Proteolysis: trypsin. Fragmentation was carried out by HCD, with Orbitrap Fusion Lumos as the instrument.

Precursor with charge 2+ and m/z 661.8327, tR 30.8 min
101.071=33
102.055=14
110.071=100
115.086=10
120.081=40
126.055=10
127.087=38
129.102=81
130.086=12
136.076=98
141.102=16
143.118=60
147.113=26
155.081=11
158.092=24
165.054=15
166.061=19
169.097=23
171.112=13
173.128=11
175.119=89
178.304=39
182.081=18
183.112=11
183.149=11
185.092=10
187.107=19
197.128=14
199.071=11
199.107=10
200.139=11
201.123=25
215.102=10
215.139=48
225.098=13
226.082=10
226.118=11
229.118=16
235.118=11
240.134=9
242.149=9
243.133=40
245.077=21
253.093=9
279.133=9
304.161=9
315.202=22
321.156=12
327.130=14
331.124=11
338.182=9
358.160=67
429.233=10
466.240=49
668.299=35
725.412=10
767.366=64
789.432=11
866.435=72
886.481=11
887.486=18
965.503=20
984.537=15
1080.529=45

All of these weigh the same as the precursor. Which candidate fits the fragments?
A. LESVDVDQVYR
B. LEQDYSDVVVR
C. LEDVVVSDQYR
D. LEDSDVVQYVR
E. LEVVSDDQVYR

C (LEDVVVSDQYR). Matched b and y ions stand at 5 for A, 3 for B, 10 for C, 5 for D and 4 for E.

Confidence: firm, 99%
Ions assigned: y1 (175.119) | y2 (338.182) | y3 (466.240) | y5 (668.299) | y6 (767.366) | y7 (866.435) | y8 (965.503) | y9 (1080.529) | b2 (243.133) | b3 (358.160) | y1-NH3 (158.092) | y2-NH3 (321.156) | a2 (215.139) | int(VS-H2O) (169.097) | int(VS) (187.107) | int(DV) (215.102) | int(ED) (245.077) | int(SDQ) (331.124) | imm Q (101.071) | imm E (102.055) | imm Y (136.076)